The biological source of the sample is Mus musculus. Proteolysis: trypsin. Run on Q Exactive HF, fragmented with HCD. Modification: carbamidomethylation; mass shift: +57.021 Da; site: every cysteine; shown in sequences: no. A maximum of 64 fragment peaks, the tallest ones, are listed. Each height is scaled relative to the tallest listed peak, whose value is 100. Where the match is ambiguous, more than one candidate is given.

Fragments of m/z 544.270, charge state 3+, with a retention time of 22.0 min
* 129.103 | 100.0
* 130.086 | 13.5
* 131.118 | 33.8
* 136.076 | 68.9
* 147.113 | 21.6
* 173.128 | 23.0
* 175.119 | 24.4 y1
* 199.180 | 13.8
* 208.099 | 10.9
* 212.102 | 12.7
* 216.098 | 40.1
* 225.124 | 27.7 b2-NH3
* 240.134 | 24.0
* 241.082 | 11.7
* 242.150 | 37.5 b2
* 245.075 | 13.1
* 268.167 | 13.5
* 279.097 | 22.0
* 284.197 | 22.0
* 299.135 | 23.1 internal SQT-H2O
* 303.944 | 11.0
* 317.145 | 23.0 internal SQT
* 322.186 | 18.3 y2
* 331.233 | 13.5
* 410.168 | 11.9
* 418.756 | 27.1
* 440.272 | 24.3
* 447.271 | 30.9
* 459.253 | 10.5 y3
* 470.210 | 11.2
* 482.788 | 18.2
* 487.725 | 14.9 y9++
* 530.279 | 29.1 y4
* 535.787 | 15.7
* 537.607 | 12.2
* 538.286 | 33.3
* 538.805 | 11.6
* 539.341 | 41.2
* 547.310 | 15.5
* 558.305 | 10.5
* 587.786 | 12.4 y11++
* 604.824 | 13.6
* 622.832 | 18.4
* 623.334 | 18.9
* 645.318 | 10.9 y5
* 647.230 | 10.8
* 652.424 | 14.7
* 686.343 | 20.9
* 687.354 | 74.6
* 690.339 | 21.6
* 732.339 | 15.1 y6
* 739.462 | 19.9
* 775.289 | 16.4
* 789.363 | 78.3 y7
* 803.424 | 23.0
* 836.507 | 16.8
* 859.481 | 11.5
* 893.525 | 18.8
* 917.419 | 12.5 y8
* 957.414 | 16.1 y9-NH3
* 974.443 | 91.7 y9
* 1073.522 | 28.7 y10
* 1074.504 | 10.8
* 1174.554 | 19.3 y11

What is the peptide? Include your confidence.
IQSQTVGQGSDAHFR
Assignment confidence: high
Other contenders: n/a
Another precursor seems to contribute: QEYDEAGPSIVHRK/3 at m/z 543.61, with 147.113 [y1] | 440.272 [y3] | 539.341 [y4] | 652.424 [y5] | 836.507 [y7] | 893.525 [y8]